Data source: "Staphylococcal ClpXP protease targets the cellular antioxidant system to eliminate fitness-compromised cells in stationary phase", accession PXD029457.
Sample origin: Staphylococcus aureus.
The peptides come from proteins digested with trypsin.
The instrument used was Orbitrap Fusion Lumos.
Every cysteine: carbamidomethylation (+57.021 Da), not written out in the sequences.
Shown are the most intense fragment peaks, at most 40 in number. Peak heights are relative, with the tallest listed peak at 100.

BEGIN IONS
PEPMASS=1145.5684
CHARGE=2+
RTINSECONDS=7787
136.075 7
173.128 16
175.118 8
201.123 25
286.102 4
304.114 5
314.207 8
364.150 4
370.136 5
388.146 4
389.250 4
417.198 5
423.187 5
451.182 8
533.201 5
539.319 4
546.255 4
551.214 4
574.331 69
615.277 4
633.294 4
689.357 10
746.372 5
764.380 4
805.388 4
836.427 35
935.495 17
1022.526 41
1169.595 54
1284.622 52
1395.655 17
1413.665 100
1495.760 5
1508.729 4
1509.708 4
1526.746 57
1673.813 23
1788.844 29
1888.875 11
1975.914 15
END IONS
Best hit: SLISTDFIEDFSVFDGQTIR
Est. probability: 99%
PTMs: none | Calculated mass: 2289.1165 Da | Precursor error: +2.5 ppm | Bond coverage: 15 of 19 | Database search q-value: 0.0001 | Protein: Small ribosomal subunit protein bS1 (rpsA, Q99U14) | Position in protein: 136-155 | Organism: Staphylococcus aureus | Specificity: one end was not made by the enzyme
Matched peaks: 175.118 [y1]; 389.250 [y3]; 574.331 [y5]; 689.357 [y6]; 836.427 [y7]; 935.495 [y8]; 1022.526 [y9]; 1169.595 [y10]; 1284.622 [y11]; 1413.665 [y12]; 1526.746 [y13]; 1673.813 [y14]; 1788.844 [y15]; 201.123 [b2]; 314.207 [b3]; 764.380 [b7]; 1395.655 [y12-18]; 1508.729 [y13-18]; 1509.708 [y13-17]; 746.372 [b7-18]; 173.128 [a2]; 286.102 [STD-18 internal]; 304.114 [STD internal]; 364.150 [TDF internal]; 417.198 [ISTD internal]; 451.182 [STDF internal]